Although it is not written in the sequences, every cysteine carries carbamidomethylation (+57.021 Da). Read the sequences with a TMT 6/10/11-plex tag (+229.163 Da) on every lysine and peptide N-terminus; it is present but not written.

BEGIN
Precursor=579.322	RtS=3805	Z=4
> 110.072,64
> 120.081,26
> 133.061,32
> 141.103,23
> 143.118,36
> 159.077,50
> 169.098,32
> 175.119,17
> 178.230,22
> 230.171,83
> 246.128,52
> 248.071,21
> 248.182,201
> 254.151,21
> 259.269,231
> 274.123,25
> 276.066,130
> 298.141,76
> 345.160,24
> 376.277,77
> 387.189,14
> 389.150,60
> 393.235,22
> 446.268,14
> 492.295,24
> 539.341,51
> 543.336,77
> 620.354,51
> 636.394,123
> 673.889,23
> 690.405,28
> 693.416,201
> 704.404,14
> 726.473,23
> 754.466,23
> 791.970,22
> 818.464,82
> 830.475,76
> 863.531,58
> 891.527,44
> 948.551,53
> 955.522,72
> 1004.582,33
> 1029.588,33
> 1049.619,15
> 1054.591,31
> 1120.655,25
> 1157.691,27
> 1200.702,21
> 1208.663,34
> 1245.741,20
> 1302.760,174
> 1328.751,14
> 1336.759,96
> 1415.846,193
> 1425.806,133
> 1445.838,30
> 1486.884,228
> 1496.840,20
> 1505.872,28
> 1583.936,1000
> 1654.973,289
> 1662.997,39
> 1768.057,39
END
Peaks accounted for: 376.28 (y1), 539.34 (y2), 636.39 (y3), 693.42 (y4), 830.48 (y5), 1425.81 (y12), 620.35 (y10-H2O++), 1336.76 (y11-H2O), 704.40 (y12-H2O++), 110.07 (immonium H), 230.17 (tag ion)
Candidates, best first:
1. TGIDCLAPALGSVHGPYK 90%
Modifications: only the fixed ones
Explained intensity: 20%
Bonds covered: 6 of 17
From protein: Probable fructose-bisphosphate aldolase (fbaA, P13243)
Protein positions: 168-185
Neutral mass: 2313.259 Da
Order not fixed by the main ion series: T1-L6, A7-V13

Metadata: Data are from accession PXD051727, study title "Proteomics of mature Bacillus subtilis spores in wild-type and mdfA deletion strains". The sample derives from Bacillus subtilis PY79. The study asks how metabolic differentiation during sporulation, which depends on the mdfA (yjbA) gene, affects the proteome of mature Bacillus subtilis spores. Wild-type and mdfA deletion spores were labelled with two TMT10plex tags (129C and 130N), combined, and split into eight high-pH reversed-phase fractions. Sample details: strain: PY79; material: mature spores; extract: high pH reversed-phase peptide fraction; fraction: 6. Digestion of the proteins employed trypsin. Spectra were acquired on Orbitrap Fusion.